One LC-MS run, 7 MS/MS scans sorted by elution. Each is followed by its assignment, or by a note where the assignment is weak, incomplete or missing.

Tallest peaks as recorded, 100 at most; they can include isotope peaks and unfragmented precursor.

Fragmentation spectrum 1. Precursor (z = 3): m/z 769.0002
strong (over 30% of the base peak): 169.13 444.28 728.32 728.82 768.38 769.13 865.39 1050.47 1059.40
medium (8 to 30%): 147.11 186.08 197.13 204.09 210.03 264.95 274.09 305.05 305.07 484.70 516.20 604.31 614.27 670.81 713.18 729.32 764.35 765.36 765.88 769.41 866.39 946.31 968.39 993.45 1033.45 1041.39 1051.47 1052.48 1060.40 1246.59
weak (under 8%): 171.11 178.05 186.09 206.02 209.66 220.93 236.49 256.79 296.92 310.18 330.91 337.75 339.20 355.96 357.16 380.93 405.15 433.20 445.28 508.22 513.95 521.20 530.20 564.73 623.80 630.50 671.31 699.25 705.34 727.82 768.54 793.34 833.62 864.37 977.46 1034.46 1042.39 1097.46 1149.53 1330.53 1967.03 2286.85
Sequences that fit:
1. IGC[+57.0215]DQHTSC[+57.0215]PVGQTC[+57.0215]C[+57.0215]PSLK, 0.99
Share of listed intensity explained: 46%; Bond coverage: 10 of 19; Source protein: Progranulin (Grn, P28798); Location: 440-459; Cleavage: one end was not made by the enzyme
Peak identities: 147.11 y1+, 444.28 y4+, 604.31 y5+, 764.35 y6+, 865.39 y7+, 433.20 y7++, 993.45 y8+, 1050.47 y9+, 1149.53 y10+, 1246.59 y11+, 623.80 y11++, 171.11 b2+, 1059.40 b9+, 530.20 b9++, 1041.39 b9-H2O+, 521.20 b9-H2O++, 169.13 int. PV-CO, 186.09 int. GQ, 197.13 int. PV, 357.16 int. C[+57.0215]PV, 445.28 y4+ iso1, 866.39 y7+ iso1, 1042.39 b9-H2O+ iso1, 1051.47 y9+ iso1, 1052.48 y9+ iso2, 1060.40 b9+ iso1

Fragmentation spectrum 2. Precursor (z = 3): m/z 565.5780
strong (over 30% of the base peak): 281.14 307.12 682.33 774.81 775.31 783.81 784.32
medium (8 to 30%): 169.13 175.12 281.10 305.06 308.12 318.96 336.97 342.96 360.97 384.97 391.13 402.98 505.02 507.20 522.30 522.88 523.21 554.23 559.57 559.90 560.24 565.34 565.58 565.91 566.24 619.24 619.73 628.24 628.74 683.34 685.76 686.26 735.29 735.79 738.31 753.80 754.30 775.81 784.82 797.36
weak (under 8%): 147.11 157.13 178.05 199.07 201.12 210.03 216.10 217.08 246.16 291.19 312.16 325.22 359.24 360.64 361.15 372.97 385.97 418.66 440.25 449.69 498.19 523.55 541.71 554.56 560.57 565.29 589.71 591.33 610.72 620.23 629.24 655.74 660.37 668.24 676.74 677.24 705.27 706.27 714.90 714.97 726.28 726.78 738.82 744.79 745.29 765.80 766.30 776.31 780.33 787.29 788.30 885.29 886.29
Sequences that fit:
1. KPVDQYEDC[+57.0215]YLAR + a calcium ion in place of two protons (+37.947 Da) (site open), 0.90
Source protein: Serotransferrin (Tf, Q921I1); Location: 252-264
Peak identities: 175.12 y1+, 246.16 y2+, 359.24 y3+, 522.30 y4+, 682.33 y5+, 797.36 y6+, 628.24 y9++, 685.76 y10++, 735.29 y11++, 783.81 y12++, 522.88 y12+++, 325.22 b3+, 440.25 b4+, 449.69 b7++, 507.20 b8++, 780.33 y6-NH3+, 619.24 y9-H2O++, 676.74 y10-H2O++, 677.24 y10-NH3++, 726.28 y11-H2O++, 726.78 y11-NH3++, 774.81 y12-H2O++, 498.19 b8-H2O++, 559.57 precursor-H2O+++, 559.90 precursor-NH3+++, 565.58 precursor+++, 312.16 int. PVD, 523.21 y12+++ iso1, 523.55 y12+++ iso2, 560.24 precursor-NH3+++ iso1, 560.57 precursor-NH3+++ iso2, 565.91 precursor+++ iso1, 566.24 precursor+++ iso2, 628.74 y9++ iso1, 629.24 y9++ iso2, 683.34 y5+ iso1, 686.26 y10++ iso1, 735.79 y11++ iso1, 775.31 y12-H2O++ iso1, 775.81 y12-H2O++ iso2, 776.31 y12-H2O++ iso3, 784.32 y12++ iso1, 784.82 y12++ iso2

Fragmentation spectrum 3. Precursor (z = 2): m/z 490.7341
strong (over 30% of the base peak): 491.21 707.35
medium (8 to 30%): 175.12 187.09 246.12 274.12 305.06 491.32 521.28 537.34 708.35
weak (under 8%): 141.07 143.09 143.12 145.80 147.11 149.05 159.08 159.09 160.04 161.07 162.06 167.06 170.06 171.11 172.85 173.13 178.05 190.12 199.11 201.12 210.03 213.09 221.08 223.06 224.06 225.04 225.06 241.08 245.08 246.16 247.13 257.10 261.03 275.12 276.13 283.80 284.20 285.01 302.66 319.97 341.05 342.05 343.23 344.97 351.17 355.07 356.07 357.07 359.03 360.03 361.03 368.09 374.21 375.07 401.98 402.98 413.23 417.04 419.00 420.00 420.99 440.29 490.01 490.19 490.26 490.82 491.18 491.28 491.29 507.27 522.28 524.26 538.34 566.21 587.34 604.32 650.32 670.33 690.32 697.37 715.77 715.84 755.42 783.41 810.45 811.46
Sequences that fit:
1. SWGEFQAR, 0.99
Share of listed intensity explained: 30%; Bond coverage: 6 of 7; Source protein: Neurosecretory protein VGF (Vgf, Q0VGU4); Location: 212-219; Cleavage: one end was not made by the enzyme
Peak identities: 175.12 y1+, 246.16 y2+, 374.21 y3+, 521.28 y4+, 650.32 y5+, 707.35 y6+, 274.12 b2+, 690.32 y6-NH3+, 246.12 a2+, 159.09 immonium W, 247.13 a2+ iso1, 275.12 b2+ iso1, 522.28 y4+ iso1, 708.35 y6+ iso1

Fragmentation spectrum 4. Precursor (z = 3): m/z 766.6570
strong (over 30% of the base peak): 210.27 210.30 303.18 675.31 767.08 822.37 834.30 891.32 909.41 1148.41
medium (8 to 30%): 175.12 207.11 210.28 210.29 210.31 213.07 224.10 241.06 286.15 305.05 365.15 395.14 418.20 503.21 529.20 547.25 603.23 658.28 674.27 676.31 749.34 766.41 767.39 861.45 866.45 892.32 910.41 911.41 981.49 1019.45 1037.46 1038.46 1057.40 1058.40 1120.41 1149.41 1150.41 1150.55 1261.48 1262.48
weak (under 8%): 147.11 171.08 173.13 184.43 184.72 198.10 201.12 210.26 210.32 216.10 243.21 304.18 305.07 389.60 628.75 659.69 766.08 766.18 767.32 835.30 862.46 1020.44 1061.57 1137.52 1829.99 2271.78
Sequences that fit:
1. C[+39.9949]PPGAHAC[+57.0215]GPC[+57.0215]LQSFQEDQR, 0.75
Peak identities: 175.12 y1+, 303.18 y2+, 418.20 y3+, 547.25 y4+, 675.31 y5+, 822.37 y6+, 909.41 y7+, 1037.46 y8+, 1150.55 y9+, 241.06 b2+, 395.14 b4+, 603.23 b6+, 674.27 b7+, 834.30 b8+, 891.32 b9+, 1148.41 b11+, 1261.48 b12+, 286.15 y2-NH3+, 658.28 y5-NH3+, 1019.45 y8-H2O+, 1020.44 y8-NH3+, 213.07 a2+, 1120.41 a11+, 216.10 int. QS, 304.18 y2+ iso1, 676.31 y5+ iso1, 835.30 b8+ iso1, 892.32 b9+ iso1, 910.41 y7+ iso1, 911.41 y7+ iso2, 1038.46 y8+ iso1, 1149.41 b11+ iso1, 1150.41 b11+ iso2, 1262.48 b12+ iso1

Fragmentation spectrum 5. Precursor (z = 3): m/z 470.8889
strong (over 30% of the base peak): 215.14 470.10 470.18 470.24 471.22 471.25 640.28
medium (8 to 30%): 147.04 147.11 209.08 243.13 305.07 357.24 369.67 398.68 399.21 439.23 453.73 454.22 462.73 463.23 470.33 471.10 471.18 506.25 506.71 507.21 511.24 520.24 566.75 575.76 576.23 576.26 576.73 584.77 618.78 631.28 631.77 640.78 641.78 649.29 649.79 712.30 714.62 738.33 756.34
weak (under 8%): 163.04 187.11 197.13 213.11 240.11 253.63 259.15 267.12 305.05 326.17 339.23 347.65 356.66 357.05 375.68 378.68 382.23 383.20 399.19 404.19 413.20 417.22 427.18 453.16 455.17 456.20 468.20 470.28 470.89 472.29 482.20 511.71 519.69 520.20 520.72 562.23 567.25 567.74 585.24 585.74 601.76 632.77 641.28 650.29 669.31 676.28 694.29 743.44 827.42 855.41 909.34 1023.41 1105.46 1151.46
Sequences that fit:
1. LEEDVLPEMGIK plus a calcium ion in place of two protons (+37.947 Da), site not determined, 0.90
Source protein: Serine protease inhibitor A3K (Serpina3k, P07759); Location: 323-334
Peak identities: 147.11 y1+, 712.30 y6+, 356.66 y6++, 413.20 y7++, 462.73 y8++, 520.24 y9++, 584.77 y10++, 649.29 y11++, 243.13 b2+, 1151.46 b10+, 694.29 y6-H2O+, 347.65 y6-H2O++, 404.19 y7-H2O++, 453.73 y8-H2O++, 511.24 y9-H2O++, 575.76 y10-H2O++, 640.28 y11-H2O++, 215.14 a2+, 470.89 precursor+++, 454.22 y8-H2O++ iso1, 463.23 y8++ iso1, 576.26 y10-H2O++ iso1, 640.78 y11-H2O++ iso1, 641.28 y11-H2O++ iso2, 641.78 y11-H2O++ iso3, 649.79 y11++ iso1, 650.29 y11++ iso2

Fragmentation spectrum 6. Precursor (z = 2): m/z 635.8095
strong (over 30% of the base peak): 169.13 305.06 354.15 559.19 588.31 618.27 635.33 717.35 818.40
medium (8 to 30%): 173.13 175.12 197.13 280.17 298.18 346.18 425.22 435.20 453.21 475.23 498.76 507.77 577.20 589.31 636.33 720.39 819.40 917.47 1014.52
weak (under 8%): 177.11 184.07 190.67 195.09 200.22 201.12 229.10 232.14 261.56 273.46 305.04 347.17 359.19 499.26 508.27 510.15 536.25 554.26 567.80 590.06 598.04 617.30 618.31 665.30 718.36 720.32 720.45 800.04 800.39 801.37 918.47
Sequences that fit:
1. C[+39.9949]LPVTELENGR, 0.75
Peak identities: 175.12 y1+, 232.14 y2+, 346.18 y3+, 475.23 y4+, 588.31 y5+, 717.35 y6+, 818.40 y7+, 917.47 y8+, 1014.52 y9+, 507.77 y9++, 354.15 b3+, 554.26 b5+, 800.39 y7-H2O+, 801.37 y7-NH3+, 498.76 y9-H2O++, 536.25 b5-H2O+, 665.30 b6-H2O+, 229.10 a2+, 169.13 int. PV-CO, 173.13 int. VT-CO, 197.13 int. PV, 201.12 int. VT, 280.17 int. PVT-H2O, 298.18 int. PVT, 499.26 y9-H2O++ iso1, 508.27 y9++ iso1, 589.31 y5+ iso1, 718.36 y6+ iso1, 819.40 y7+ iso1, 918.47 y8+ iso1

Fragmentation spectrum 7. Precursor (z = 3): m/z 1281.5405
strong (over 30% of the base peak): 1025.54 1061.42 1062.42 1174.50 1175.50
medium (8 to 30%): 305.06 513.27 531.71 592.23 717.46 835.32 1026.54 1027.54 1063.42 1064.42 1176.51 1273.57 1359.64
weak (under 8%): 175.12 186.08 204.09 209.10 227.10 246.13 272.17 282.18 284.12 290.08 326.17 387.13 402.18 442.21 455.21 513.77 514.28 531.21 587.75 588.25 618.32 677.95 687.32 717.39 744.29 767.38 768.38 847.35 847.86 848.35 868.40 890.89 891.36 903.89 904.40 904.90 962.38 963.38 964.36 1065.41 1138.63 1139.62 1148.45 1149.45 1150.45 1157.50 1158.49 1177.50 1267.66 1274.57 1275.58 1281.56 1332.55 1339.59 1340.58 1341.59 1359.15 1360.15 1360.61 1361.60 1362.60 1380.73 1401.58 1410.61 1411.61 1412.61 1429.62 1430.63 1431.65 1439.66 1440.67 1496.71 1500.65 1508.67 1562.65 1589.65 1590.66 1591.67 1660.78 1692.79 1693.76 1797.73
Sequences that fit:
1. C[+57.0215]LQGEVDC[+57.0215]WPLAC[+57.0215]PEVEC[+57.0215]EFSVLPENEC[+57.0215]C[+57.0215]PR with an M+3 precursor, 0.99
Share of listed intensity explained: 61%; Bond coverage: 15 of 30; Source protein: Protein kinase C-binding protein NELL2 (Nell2, Q61220); Location: 727-757
Peak identities: 175.12 y1+, 272.17 y2+, 592.23 y4+, 835.32 y6+, 964.36 y7+, 1061.42 y8+, 531.21 y8++, 1174.50 y9+, 587.75 y9++, 1273.57 y10+, 1360.61 y11+, 402.18 b3+, 687.32 b6+, 962.38 b8+, 1148.45 b9+, 1429.62 b12+, 1589.65 b13+, 1412.61 b12-NH3+, 1797.73 b15-H2O+, 246.13 a2+, 227.10 int. PE, 282.18 int. PLA, 290.08 int. EC[+57.0215], 326.17 int. PEV, 387.13 int. C[+57.0215]PE, 442.21 int. PLAC[+57.0215], 455.21 int. PEVE, 744.29 int. PEVEC[+57.0215]E, 531.71 y8++ iso1, 588.25 y9++ iso1, 963.38 b8+ iso1, 1062.42 y8+ iso1, 1063.42 y8+ iso2, 1064.42 y8+ iso3, 1149.45 b9+ iso1, 1150.45 b9+ iso2, 1175.50 y9+ iso1, 1176.51 y9+ iso2, 1177.50 y9+ iso3, 1274.57 y10+ iso1, 1275.58 y10+ iso2, 1430.63 b12+ iso1, 1590.66 b13+ iso1, 1591.67 b13+ iso2

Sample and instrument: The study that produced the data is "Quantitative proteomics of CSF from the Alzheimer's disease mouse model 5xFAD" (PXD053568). Taxonomy: Mus musculus. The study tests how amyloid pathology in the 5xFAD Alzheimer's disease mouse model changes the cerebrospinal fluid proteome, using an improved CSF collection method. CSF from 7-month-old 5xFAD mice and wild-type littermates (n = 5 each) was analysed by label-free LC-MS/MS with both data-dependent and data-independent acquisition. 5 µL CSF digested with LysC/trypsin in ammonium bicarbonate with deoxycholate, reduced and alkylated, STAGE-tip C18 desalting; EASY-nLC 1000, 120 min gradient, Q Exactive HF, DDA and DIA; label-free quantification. The peptides come from proteins digested with trypsin. Instrument = Q Exactive HF; fragmentation = HCD.